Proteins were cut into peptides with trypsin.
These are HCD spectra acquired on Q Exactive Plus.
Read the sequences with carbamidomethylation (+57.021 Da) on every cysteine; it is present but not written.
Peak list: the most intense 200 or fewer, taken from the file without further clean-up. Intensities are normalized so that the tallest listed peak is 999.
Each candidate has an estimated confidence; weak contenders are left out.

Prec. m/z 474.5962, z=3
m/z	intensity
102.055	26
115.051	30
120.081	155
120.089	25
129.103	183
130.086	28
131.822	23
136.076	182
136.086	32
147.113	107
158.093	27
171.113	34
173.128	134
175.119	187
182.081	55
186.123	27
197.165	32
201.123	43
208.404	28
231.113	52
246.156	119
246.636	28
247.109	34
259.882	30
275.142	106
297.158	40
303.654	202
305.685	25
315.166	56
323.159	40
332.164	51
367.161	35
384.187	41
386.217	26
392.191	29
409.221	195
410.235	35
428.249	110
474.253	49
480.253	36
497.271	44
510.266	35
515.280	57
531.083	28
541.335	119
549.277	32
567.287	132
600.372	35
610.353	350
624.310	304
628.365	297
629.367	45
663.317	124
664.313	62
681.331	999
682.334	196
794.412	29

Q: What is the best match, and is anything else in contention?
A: KADLISIGGGTYAR
How sure: 99%

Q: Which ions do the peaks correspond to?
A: [(681.331, "y7"), (610.353, "b6-H2O"), (624.310, "y6"), (628.365, "b6"), (303.654, "y6-H2O^2"), (682.334, "y7 isotope"), (409.221, "y3"), (175.119, "y1"), (136.076, "imm(Y)"), (173.128, "internal IS-CO"), (567.287, "y5"), (663.317, "y7-H2O"), (246.156, "y2"), (541.335, "b5"), (428.249, "b4"), (275.142, "y5-H2O^2"), (315.166, "b3"), (332.164, "y7-H2O^2"), (629.367, "b6 isotope"), (201.123, "internal IS"), (297.158, "b3-H2O"), (410.235, "b4-H2O"), (510.266, "y4"), (600.372, "a6"), (171.113, "internal IG"), (549.277, "y5-H2O"), (115.051, "internal GG"), (794.412, "y8"), (392.191, "y3-NH3"), (246.636, "y4-H2O^2"), (158.093, "y1-NH3"), (305.685, "b6-H2O^2")]

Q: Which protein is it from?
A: Putative dipeptidase YtjP (ytjP, O34944, Bacillus subtilis), residues 403 to 416.

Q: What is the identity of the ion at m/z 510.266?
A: The peak at m/z 510.266 is the ion y4, which here means the last 4 residues (TYAR), charge 1+.